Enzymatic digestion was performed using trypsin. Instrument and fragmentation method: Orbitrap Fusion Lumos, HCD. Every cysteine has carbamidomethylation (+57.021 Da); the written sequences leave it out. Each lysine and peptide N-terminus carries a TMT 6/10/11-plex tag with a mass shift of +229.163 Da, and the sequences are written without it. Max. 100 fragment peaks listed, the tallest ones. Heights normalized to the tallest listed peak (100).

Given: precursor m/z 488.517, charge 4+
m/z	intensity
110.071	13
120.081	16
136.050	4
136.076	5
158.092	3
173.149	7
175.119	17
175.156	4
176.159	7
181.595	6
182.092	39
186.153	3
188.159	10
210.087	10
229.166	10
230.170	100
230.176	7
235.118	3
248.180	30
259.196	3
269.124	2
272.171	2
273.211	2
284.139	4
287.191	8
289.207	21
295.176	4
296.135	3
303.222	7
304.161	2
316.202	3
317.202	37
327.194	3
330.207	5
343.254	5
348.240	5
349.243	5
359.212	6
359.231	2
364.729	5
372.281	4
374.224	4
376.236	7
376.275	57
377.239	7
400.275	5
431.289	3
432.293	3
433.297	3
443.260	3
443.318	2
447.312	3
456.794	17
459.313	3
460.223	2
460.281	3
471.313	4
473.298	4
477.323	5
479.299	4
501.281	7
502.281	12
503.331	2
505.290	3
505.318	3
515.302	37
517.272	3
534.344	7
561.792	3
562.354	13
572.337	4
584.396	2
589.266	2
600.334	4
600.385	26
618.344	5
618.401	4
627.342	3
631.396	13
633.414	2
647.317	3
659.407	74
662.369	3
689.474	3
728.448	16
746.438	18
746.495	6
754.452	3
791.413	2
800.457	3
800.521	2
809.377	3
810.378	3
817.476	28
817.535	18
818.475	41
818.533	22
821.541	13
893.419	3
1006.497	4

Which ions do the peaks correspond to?
y(1) (376.275); y(2) (477.323); y(3) (534.344); y(4) (631.396); y(4)^2 (316.202); y(5) (728.448); y(5)^2 (364.729); b(1) (287.191); b(2) (400.275); b(3) (515.302); b(4) (662.369); b(5) (791.413); y(2)-18 (459.313); a(1) (259.196); a(2) (372.281); int. GTH (296.135); H immonium (110.071); F immonium (120.081); tag ion (230.170)

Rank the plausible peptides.
GLDFEGTHHPPGTK, probability 0.99

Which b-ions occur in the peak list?
b1, b2, b3, b4 and b5.